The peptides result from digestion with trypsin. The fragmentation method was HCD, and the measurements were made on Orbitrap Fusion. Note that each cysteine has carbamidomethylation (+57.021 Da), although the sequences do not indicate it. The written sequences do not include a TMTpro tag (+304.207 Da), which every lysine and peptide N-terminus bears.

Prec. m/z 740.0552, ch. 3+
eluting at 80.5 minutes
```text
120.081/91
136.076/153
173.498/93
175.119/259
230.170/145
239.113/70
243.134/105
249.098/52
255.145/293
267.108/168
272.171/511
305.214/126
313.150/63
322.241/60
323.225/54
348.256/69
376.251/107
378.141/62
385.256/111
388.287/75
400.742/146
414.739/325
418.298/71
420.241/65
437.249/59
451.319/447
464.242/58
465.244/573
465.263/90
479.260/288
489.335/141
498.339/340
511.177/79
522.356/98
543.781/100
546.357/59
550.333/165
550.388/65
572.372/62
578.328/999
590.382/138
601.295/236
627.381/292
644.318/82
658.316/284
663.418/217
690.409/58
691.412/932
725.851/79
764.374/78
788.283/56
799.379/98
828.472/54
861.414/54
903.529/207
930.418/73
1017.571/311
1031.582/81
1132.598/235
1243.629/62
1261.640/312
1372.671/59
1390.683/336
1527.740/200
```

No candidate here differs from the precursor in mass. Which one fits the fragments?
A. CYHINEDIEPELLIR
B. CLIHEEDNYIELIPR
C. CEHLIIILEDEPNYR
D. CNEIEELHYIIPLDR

Answer: B

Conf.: almost certain, 99%
Ions assigned:
y1	175.12
y2	272.17
y3	385.26
y4	498.34
y5	627.38
y7	903.53
y8	1017.57
y9	1132.60
y10	1261.64
y11	1390.68
y12	1527.74
y12++	764.37
b1	465.24
b2	578.33
b3	691.41
b4	828.47
b4++	414.74
b5++	479.26
b6++	543.78
b7++	601.30
b8++	658.32
y2-NH3	255.15
y10-H2O	1243.63
y11-H2O	1372.67
a1	437.25
a2	550.33
a3	663.42
internal-HE-CO	239.11
internal-IE	243.13
internal-HE-H2O	249.10
internal-HE	267.11
internal-HEED	511.18
imm Y	136.08
intact tag	305.21